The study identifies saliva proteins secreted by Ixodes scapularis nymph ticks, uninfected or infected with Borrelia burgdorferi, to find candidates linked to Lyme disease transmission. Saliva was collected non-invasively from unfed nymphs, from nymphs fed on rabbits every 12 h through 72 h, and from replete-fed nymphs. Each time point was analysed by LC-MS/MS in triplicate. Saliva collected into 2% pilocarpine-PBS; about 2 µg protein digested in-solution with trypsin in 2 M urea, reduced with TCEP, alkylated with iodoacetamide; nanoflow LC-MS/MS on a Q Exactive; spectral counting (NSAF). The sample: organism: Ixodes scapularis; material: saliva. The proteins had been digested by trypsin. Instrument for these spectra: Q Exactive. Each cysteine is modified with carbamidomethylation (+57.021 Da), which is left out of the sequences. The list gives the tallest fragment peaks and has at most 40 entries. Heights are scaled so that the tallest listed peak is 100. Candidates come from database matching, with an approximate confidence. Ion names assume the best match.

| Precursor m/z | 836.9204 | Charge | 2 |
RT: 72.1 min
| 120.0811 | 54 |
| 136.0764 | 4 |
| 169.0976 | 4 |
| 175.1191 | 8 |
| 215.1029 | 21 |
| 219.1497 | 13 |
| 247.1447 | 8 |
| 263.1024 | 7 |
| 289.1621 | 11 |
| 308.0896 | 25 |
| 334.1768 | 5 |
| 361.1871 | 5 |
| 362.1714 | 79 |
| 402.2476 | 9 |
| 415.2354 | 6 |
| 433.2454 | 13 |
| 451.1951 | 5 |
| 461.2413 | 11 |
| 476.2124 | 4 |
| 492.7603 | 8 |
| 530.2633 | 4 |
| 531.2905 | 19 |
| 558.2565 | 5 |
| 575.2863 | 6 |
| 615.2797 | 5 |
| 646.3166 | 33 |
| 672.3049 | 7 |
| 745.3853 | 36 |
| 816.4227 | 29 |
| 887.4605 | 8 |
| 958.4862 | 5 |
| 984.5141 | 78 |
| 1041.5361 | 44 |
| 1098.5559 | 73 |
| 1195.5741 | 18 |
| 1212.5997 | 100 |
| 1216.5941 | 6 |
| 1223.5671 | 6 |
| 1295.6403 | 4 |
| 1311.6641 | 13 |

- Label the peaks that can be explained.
  imm(F) = 120.0811, int(PA) = 169.0976, y1 = 175.1191, b2 = 215.1029, int(FV-CO) = 219.1497, int(FV) = 247.1447, int(DF) = 263.1024, y2 = 289.1621, a3 = 334.1768, int(FVN) = 361.1871, b3 = 362.1714, y3 = 402.2476, a4 = 433.2454, b4 = 461.2413, int(DFVN) = 476.2124, y9++ = 492.7603, y4 = 531.2905, b5-NH3 = 558.2565, b5 = 575.2863, b6-NH3 = 615.2797, y5 = 646.3166, b7-NH3 = 672.3049, y6 = 745.3853, y7 = 816.4227, y8 = 887.4605, y9 = 984.5141, y10 = 1041.5361, y11 = 1098.5559, y12-NH3 = 1195.5741, y12 = 1212.5997, y13 = 1311.6641

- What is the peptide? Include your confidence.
  1) VDFVNGGPAAVDEINR [99%]

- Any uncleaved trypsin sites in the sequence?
  No missed sites.

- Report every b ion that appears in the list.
  b2, b3, b4 and b5.